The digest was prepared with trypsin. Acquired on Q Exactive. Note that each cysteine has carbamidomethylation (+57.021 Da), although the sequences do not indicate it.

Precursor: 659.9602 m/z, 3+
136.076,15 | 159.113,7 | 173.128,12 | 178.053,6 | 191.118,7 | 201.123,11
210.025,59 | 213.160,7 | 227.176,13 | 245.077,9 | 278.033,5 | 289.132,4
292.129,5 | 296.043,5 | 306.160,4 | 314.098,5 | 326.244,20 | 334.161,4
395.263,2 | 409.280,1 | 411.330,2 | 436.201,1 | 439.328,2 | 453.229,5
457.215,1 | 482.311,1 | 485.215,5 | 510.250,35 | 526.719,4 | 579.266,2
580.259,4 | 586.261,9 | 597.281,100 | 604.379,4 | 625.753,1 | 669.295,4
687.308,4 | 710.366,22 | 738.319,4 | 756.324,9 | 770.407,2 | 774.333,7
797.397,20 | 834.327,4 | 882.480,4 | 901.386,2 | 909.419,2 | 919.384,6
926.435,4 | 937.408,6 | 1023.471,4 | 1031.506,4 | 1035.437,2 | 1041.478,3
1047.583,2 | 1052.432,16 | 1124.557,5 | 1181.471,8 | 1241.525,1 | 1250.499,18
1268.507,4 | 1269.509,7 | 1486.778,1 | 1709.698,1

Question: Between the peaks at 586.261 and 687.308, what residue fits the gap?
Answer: The distance between the peaks is 101.047, which fits the residue mass of threonine (T), 101.048.

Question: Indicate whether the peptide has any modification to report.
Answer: No modifications to list.

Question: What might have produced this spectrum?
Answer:
#1 AFEHTTSYDESISGFMR, 99%

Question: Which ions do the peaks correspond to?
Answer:
* 136.076 = immonium Y
* 173.128 = SI-CO internal
* 191.118 = a2
* 201.123 = SI internal
* 245.077 = DE internal
* 289.132 = y2-NH3
* 292.129 = SGF internal
* 306.160 = y2
* 436.201 = y3-NH3
* 453.229 = y3
* 485.215 = b4
* 510.250 = y4
* 526.719 = b9^2+
* 579.266 = y5-H2O
* 580.259 = y5-NH3
* 586.261 = b5
* 597.281 = y5
* 625.753 = b11-H2O^2+
* 669.295 = b6-H2O
* 687.308 = b6
* 710.366 = y6
* 756.324 = b7-H2O
* 797.397 = y7
* 909.419 = y8-NH3
* 926.435 = y8
* 937.408 = b8
* 1052.432 = b9
* 1181.471 = b10
* 1250.499 = b11-H2O
* 1268.507 = b11

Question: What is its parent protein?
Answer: Bifunctional purine biosynthesis protein ATIC (atic-1, Q95QQ4), residues 176 to 192.

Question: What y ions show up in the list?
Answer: y2, y3, y4, y5, y6, y7 and y8.

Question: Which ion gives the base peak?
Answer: Ion: y5. m/z: 597.281. Corresponds to the last 5 residues (SGFMR), charge 1+.

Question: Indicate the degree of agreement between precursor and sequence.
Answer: m/z calculated: 659.9598. Resulting error: +0.7 ppm.